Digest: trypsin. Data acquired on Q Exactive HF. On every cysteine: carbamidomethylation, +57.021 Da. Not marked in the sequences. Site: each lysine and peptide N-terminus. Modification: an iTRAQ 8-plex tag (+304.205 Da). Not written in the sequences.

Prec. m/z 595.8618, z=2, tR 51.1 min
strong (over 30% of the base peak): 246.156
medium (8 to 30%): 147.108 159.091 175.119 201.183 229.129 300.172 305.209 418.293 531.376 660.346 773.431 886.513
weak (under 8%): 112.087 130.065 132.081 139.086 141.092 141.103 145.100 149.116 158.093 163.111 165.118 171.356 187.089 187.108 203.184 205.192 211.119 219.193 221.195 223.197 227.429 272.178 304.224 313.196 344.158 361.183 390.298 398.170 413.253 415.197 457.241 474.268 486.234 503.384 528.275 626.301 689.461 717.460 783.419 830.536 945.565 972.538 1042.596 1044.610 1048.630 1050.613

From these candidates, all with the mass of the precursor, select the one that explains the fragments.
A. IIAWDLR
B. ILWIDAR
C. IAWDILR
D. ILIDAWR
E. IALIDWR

Final answer: B, ILWIDAR.

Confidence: 99%
Peak labels: {"112.09": "Imm-R-NH3", "158.09": "y1-NH3", "159.09": "Imm-W", "175.12": "y1", "229.13": "y2-NH3", "246.16": "y2", "272.18": "internal LW-CO", "300.17": "internal LW", "344.16": "y3-NH3", "361.18": "y3", "390.30": "a1", "413.25": "internal LWI", "415.20": "internal WID", "418.29": "b1", "457.24": "y4-NH3", "474.27": "y4", "486.23": "internal WIDA", "503.38": "a2", "531.38": "b2", "660.35": "y5", "689.46": "a3", "717.46": "b3", "773.43": "y6", "830.54": "b4", "945.57": "b5"}